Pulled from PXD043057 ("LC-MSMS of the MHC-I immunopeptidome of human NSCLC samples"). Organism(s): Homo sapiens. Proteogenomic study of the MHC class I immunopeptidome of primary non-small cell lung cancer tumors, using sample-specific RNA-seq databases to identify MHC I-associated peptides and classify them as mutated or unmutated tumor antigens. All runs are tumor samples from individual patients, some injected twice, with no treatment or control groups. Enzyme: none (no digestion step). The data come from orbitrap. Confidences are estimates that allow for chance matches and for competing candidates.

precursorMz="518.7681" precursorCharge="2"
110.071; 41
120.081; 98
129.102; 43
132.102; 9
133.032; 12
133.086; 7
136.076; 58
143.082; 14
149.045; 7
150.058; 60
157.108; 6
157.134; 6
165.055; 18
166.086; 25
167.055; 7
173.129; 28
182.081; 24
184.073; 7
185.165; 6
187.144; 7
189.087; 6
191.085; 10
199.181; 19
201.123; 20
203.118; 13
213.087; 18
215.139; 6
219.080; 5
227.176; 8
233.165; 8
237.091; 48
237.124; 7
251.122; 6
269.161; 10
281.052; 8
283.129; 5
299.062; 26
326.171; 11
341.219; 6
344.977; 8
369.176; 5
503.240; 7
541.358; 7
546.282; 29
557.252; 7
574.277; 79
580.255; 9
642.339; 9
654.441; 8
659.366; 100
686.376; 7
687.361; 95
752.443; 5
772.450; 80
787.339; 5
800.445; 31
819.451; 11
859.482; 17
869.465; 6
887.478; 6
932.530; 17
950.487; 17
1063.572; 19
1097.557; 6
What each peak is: a6 (659.366), b6 (687.361), a7 (772.450), b5 (574.277), y1 (150.058), y2 (237.091), b7 (800.445), a5 (546.282), a8 (859.482), b5-NH3 (557.252), b4 (503.240), b8 (887.478), b8-H2O (869.465), y2-H2O (219.080)
Rank 1: RQMSAILSM - 99%
Formula: C42H77N13O13S2
Calculated monoisotopic mass: 1035.5205 Da
Mass error: +1.1 ppm
Bonds covered: 5 of 8
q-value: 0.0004
Protein: Centrosomal protein kizuna (KIZ, Q2M2Z5)
Residues: 162-170
Residues the ladder does not order: R1-S4